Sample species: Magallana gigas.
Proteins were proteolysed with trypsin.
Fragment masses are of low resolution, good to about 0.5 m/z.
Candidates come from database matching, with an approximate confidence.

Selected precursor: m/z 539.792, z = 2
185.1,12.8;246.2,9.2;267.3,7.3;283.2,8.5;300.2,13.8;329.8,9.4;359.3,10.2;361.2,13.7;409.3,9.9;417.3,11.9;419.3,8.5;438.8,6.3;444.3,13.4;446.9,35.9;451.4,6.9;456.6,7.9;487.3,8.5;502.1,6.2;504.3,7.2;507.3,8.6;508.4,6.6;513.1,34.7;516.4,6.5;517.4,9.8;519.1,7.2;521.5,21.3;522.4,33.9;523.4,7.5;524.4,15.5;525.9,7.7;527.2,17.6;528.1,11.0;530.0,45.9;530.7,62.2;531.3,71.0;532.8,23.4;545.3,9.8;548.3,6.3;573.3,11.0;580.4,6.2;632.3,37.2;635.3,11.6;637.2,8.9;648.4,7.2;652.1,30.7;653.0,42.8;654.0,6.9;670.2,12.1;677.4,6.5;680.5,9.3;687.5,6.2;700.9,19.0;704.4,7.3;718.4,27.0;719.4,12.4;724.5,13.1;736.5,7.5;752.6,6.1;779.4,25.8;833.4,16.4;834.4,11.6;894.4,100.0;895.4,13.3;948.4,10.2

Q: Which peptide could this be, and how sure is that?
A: AIDFTSPVTK
Probability correct: 99%

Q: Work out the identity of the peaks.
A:
  185.1 b2
  300.2 b3
  438.8 y8-H2O++
  444.3 y4
  504.3 y9++
  530.7 parent-H2O++
  531.3 y5
  548.3 b5
  632.3 y6
  635.3 b6
  704.4 a7
  779.4 y7
  894.4 y8
  895.4 y8 isotope

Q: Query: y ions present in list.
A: y4, y5, y6, y7, y8 and y9.

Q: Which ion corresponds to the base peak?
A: The peak at m/z 894.4 is assigned to y8, which represents the last 8 residues (DFTSPVTK), charge 1+.